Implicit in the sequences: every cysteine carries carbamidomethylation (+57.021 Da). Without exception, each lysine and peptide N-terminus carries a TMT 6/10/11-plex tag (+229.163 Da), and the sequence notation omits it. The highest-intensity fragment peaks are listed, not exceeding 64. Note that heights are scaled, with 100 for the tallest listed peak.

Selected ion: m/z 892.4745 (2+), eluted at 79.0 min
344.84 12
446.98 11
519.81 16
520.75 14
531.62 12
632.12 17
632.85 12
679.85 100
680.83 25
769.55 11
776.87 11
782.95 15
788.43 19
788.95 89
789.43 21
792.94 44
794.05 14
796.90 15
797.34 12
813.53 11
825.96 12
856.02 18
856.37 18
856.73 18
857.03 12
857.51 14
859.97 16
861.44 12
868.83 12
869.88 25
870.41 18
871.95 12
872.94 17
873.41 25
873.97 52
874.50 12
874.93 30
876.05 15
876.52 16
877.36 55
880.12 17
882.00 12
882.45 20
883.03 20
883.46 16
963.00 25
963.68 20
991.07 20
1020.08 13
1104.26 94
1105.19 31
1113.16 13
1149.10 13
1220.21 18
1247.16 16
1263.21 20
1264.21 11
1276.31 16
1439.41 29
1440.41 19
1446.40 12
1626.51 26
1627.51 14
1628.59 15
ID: DYGDIVAQELLYR
Conf.: firm, 98%
Molecular formula: C78[13C]4H127N18[15N]O25
Precursor mass error: -0.6 ppm
Matched intensity: 38%
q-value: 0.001
Source protein: Mesoderm-specific transcript homolog protein (MEST, Q5EB52)
Taxon: Homo sapiens
Precursor neutral mass: 1782.934 Da
Residues whose order the peaks leave open: G3-D4, V6-A7, Q8-E9, Y12-R13
Fragment assignments: b1 344.84, b4 679.85, b4 isotope 680.83, b5 792.94, b5 isotope 794.05, b6-H2O 873.97, p-H2O 2+ 883.03, b7 963.00, y8 991.07, y9 1104.26, y9 isotope 1105.19, b9 1220.21, y11 1276.31, y12 1439.41, y12 isotope 1440.41, b11 1446.40

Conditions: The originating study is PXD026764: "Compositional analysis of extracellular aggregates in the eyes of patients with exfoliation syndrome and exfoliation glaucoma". Sample species: Homo sapiens. The sample: material: lens capsule; fraction: 21% acetonitrile elution step. The digesting enzyme was trypsin. Instrument used: Orbitrap Fusion. Fragmentation used: CID. The fragment scans are low resolution (about ±0.5 m/z).